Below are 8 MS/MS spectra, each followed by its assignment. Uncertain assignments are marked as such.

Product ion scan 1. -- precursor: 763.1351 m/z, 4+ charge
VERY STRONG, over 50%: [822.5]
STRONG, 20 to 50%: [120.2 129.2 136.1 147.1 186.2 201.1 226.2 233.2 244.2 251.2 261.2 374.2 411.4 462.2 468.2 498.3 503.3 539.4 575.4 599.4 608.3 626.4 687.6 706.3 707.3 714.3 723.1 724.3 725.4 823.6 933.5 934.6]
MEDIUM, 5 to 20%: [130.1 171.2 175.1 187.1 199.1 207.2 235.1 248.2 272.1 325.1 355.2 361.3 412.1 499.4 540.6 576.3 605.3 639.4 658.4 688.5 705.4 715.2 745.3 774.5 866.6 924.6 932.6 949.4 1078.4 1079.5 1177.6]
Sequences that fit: unknown

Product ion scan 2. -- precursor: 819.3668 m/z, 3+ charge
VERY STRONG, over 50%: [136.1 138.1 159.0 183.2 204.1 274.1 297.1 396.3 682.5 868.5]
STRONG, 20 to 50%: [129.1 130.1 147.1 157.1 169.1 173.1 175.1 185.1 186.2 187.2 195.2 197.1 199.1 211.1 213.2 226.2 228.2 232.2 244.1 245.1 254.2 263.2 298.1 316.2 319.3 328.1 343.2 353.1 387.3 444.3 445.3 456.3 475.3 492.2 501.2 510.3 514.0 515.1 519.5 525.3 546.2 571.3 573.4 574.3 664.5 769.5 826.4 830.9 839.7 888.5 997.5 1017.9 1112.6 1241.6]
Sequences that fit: none found

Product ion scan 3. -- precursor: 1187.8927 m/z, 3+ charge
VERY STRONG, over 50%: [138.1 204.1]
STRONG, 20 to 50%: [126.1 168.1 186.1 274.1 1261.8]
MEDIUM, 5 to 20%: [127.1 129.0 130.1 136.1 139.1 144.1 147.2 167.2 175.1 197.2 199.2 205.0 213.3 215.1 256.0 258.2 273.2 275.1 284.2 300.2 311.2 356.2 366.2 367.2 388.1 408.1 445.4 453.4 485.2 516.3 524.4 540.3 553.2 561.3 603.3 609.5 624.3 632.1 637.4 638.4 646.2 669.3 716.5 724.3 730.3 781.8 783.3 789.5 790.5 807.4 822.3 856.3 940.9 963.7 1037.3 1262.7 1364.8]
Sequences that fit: unidentified

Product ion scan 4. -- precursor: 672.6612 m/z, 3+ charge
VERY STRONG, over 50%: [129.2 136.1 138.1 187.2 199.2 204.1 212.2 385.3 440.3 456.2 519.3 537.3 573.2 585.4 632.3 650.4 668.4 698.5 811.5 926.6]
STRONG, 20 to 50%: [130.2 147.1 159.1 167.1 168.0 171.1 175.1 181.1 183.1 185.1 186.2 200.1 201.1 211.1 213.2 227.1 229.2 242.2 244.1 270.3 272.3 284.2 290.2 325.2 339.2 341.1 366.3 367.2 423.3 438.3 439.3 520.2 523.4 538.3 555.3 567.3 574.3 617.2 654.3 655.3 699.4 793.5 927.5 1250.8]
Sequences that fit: unidentified

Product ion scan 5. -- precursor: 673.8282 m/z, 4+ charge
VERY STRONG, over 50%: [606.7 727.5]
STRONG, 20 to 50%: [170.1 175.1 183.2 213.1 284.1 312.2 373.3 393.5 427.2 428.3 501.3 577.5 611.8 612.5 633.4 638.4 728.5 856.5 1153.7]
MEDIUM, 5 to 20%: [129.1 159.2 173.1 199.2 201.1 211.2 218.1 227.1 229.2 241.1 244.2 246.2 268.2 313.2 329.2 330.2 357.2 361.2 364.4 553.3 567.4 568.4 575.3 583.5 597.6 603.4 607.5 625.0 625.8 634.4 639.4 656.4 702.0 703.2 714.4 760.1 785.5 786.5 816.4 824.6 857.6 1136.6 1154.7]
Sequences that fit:
1. NMTVEQLLTGSPTS[Phospho]PTVEPEKPTR, probability 0.85
2. NMTVEQLLTGS[Phospho]PTSPTVEPEKPTR, probability 0.10
The peaks do not settle the modification site.
Assigned peaks (top candidate): y1 175.1, a2 218.1, b2 246.2, b3-18 329.2, y6^2 364.4, y3 373.3, y4 501.3, b5 575.3, y10^2 577.5, y11-98^2 611.8, y6 727.5, y6+i 728.5, y13^2 760.1, b7 816.4, y7 856.5, y7+i 857.6, y10-17 1136.6, y10 1153.7, y10+i 1154.7

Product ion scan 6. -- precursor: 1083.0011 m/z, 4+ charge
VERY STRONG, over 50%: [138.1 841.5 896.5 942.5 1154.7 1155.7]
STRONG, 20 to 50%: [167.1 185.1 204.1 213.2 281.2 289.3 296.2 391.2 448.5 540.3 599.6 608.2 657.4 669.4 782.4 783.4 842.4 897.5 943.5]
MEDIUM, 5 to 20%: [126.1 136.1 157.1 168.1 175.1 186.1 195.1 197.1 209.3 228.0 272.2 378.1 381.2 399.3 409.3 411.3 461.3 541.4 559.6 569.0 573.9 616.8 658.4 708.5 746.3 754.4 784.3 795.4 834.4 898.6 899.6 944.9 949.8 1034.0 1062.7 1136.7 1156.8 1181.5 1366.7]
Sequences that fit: no confident match

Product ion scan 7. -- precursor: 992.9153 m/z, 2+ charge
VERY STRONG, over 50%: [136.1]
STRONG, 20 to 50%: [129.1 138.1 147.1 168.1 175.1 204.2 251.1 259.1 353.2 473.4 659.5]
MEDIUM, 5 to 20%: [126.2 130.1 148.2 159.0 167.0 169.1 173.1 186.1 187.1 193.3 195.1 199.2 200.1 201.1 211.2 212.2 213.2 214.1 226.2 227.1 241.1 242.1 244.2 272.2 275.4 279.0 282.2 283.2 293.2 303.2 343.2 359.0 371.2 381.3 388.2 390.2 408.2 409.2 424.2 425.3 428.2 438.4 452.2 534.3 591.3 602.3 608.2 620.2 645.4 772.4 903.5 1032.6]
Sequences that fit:
1. TGYES[Phospho]GDYEMLGEGLGVK, probability 0.90
Assigned peaks: y1-18 129.1, immonium Y 136.1, y1 147.1, b2 159.0, y3 303.2, y5 473.4, y6 602.3, y7 659.5, y8 or b7-18 772.4, y9 903.5, y10 1032.6

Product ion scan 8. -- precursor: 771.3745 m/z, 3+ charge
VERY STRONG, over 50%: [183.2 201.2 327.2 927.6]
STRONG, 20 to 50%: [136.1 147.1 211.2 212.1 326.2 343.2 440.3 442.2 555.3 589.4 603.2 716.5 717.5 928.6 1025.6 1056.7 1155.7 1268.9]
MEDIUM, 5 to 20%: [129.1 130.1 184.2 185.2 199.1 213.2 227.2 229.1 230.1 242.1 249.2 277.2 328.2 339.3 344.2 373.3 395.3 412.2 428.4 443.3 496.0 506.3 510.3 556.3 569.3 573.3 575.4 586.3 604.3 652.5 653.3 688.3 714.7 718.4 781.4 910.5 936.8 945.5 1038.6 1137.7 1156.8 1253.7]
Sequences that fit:
1. EVDPNDLYIVEPLKFS[Phospho]PEK, probability 0.99
Assigned peaks: y1-18 129.1, immonium Y 136.1, y1 147.1, a2 201.2, b2-18 211.2, b2 229.1, b3-18 326.2, y3 373.3, y4-98 442.2, b5 555.3, b5+i 556.3, y5-98 589.4, y12-98^2 716.5, y8-98 or y15-18^2 927.6, y15^2 936.8, y8 1025.6, y9-98 1056.7, y10-98 1155.7, y10-98+i 1156.8, y10 1253.7

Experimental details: Source organism: Mus musculus. MS instrument: Orbitrap Fusion Lumos. Fragments were measured at unit resolution, so match them within 0.5 m/z.